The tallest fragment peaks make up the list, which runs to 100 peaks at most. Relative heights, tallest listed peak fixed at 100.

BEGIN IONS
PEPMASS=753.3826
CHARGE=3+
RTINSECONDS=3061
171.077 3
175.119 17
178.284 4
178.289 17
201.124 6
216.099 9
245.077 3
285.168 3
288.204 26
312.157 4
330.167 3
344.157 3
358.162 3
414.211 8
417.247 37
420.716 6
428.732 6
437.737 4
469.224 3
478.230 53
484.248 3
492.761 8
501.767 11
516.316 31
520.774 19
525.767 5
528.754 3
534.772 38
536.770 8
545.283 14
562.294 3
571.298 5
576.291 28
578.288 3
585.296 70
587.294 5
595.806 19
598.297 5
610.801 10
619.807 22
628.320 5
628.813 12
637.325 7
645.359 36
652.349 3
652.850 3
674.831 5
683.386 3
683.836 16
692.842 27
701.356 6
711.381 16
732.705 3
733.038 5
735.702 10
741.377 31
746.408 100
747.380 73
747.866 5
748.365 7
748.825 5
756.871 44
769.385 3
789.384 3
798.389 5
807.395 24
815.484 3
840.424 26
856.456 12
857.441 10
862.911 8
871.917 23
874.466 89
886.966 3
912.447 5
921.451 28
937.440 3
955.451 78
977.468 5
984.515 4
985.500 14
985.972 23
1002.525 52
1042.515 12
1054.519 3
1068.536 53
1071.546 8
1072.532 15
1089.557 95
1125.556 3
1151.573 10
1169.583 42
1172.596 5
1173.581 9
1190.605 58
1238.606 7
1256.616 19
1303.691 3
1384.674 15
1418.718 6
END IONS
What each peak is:
- y1 +R, 175.119
- y2 +L, 288.204
- y3 +E, 417.247
- y4 +V, 516.316
- y5 +E, 645.359
- y6 +T, 746.408
- y7 +Q, 874.466
- y7 2+, 437.737
- y8 +Q, 1002.525
- y8 2+, 501.767
- y9 +S, 1089.557
- y9 2+, 545.283
- y10 +T, 1190.605
- y10 2+, 595.806
- y11 +L, 1303.691
- y11 2+, 652.349
- y12 +D, 1418.718
- b3 +AGR, 285.168
- b4 +E, 414.211
- b6 +PS, 598.297
- b7 +L, 711.381
- b8 +E, 840.424
- b8 2+, 420.716
- b9 +D, 955.451
- b9 2+, 478.230
- b10 +L, 1068.536
- b10 2+, 534.772
- b11 +T, 1169.583
- b11 2+, 585.296
- b12 +S, 1256.616
- b12 2+, 628.813
- b13 +Q, 1384.674
- b13 2+, 692.842
- b14 2+ +Q, 756.871
- b15 2+ +T, 807.395
- b16 2+ +E, 871.917
- b17 2+ +V, 921.451
- b18 2+ +E, 985.972
- b19 2+ +L, 1042.515
- y7-H2O, 856.456
- y7-NH3, 857.441
- y7-H2O 2+, 428.732
- y8-H2O, 984.515
- y8-NH3, 985.500
- y8-H2O 2+, 492.761
- y9-H2O, 1071.546
- y9-NH3, 1072.532
- y9-NH3 2+, 536.770
- y10-H2O, 1172.596
- y10-NH3, 1173.581
- y10-NH3 2+, 587.294
- b9-H2O, 937.440
- b9-H2O 2+, 469.224
- b10-H2O 2+, 525.767
- b11-H2O, 1151.573
- b11-H2O 2+, 576.291
- b12-H2O, 1238.606
- b12-H2O 2+, 619.807
- b13-H2O 2+, 683.836
- b14-H2O 2+, 747.866
- b14-NH3 2+, 748.365
- b15-H2O 2+, 798.389
- b16-H2O 2+, 862.911
- b17-H2O 2+, 912.447
- b18-NH3 2+, 977.468
- a7, 683.386
- p-H2O 3+, 747.380
- internal SL, 201.124
- internal SQ, 216.099
- internal ED, 245.077
- internal SLE-H2O, 312.157
- internal SLE, 330.167
- internal SQQ, 344.157
- internal LED, 358.162
- y11 2+ isotope, 652.850
Plausible peptides:
1) AGREPSLEDLTSQQTEVELR: 0.99
Calculated monoisotopic mass: 2257.1186 Da | Precursor error: +3.3 ppm | Share of listed intensity explained: 91% | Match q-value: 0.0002 | Taxon: Escherichia coli

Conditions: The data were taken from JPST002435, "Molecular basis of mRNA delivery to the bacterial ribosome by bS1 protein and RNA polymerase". The origin of the sample is Escherichia coli. Experimental condition: fraction: peptide SEC fraction 8. Proteolytic enzyme: trypsin. The spectra come from Orbitrap Fusion Lumos, and fragmentation was by HCD.